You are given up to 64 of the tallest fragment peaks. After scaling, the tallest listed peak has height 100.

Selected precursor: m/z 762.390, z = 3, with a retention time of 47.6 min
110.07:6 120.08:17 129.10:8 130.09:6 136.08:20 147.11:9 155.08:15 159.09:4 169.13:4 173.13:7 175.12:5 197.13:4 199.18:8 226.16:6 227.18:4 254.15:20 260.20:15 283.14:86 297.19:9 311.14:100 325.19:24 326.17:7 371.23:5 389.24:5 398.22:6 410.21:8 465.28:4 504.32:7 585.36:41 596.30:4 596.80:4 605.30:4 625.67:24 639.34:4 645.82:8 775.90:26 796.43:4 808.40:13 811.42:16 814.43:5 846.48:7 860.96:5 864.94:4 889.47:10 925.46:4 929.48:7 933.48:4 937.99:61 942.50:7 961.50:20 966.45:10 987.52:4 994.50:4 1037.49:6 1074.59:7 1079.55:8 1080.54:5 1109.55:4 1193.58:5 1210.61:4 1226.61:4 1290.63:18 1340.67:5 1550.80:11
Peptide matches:
1. FYVPGVAPINFHQNDPVEIK isolated at M+1 - 90%
Modifications: none
Chemical formula: C108H158N26O29
Protein's organism: Homo sapiens
Stretches of unproven order: F1-Y2, P8-I9, N14-D15, P16-V17
Matched peaks:
110.07 imm. H
120.08 imm. F
129.10 y(1)-H2O
130.09 y(1)-NH3
136.08 imm. Y
147.11 y(1)
155.08 internal PG
169.13 internal VP-CO
197.13 internal VP
254.15 internal VPG
260.20 y(2)
283.14 a(2)
311.14 b(2)
325.19 internal PIN
326.17 internal PVE
371.23 y(3)-H2O
389.24 y(3)
410.21 b(3)
585.36 y(5)
605.30 y(10)-NH3++
625.67 y(17)+++
775.90 y(13)++
796.43 y(7)-H2O
811.42 y(14)++
814.43 y(7)
860.96 y(15)++
889.47 y(16)++
925.46 y(8)-NH3
929.48 y(17)-NH3++
937.99 y(17)++
942.50 y(8)
987.52 y(18)++
1079.55 y(9)
1226.61 y(10)
1340.67 y(11)
1550.80 y(13)

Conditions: The sample comes from Homo sapiens. Fragmentation mode: HCD.